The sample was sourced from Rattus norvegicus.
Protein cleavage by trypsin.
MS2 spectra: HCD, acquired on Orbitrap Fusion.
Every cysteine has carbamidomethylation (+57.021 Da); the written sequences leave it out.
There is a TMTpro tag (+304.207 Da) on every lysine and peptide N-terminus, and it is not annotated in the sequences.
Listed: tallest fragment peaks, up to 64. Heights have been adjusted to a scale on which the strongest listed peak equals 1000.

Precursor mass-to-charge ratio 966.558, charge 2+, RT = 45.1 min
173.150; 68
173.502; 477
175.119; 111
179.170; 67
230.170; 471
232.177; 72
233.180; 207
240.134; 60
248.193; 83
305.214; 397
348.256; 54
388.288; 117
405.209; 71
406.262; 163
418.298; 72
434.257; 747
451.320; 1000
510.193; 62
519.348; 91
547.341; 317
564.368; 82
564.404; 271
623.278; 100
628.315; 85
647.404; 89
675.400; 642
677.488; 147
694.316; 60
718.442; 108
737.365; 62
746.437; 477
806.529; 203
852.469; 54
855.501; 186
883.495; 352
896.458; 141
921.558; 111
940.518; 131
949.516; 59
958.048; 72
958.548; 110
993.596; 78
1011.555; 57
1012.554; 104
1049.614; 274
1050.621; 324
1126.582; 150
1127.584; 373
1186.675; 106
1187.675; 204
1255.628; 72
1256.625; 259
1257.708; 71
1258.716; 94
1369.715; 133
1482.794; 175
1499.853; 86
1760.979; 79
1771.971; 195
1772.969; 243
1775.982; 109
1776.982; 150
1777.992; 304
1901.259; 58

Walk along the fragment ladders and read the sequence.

Since the precursor at m/z 966.558 has charge 2+, its neutral mass is 1931.101 Da.

Reading the y ions from the C-terminus, with water plus a proton (19.018) as the start:
y1 451.320: +432.302 = K(+304.21)
y2 564.404: +113.084 = L/I
y3 677.488: +113.084 = L/I
y4 806.529: +129.041 = E
y5 921.558: +115.029 = D
y? 1049.614: +128.056 = tentatively Q, or A + G, order unknown
y? 1186.675: +137.061 = H
y? 1257.708: +71.033 = A
Delta mass, final y ion to intact peptide (MH+): 674.40 = an open gap

b-ion series, N-terminus onward, starting at 1.007 (a proton):
b1 434.257: +433.250 = E with the terminal +304.21
b2 547.341: +113.084 = L/I
b3 675.400: +128.059 = Q
b4 746.437: +71.037 = A
b5 883.495: +137.058 = H
b6 940.518: +57.023 = G
b7 1011.555: +71.037 = A
b8 1126.582: +115.027 = D
b9 1255.628: +129.046 = E
Last b ion to whole peptide (MH+, less water): 658.47 = an open gap

It matches ELQAHGADELLK, which is 1931.097 Da by calculation. The steps do not tell L from I, so the letters chosen there are not shown by the ladders.

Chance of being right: 99%
Identified fragments:
451.320  y1
434.257  b1
675.400  b3
746.437  b4
305.214  intact tag
883.495  b5
1050.621  y7+i
547.341  b2
1049.614  y7
564.404  y2
806.529  y4
855.501  a5
406.262  a1
1126.582  b8
677.488  y3
940.518  b6
921.558  y5
958.548  prec-NH3(2+)+i
718.442  a4
1186.675  y8
1258.716  y9+i
519.348  a2
647.404  a3
628.315  b9(2+)
1255.628  b9
958.048  prec-NH3(2+)
1257.708  y9
1011.555  b7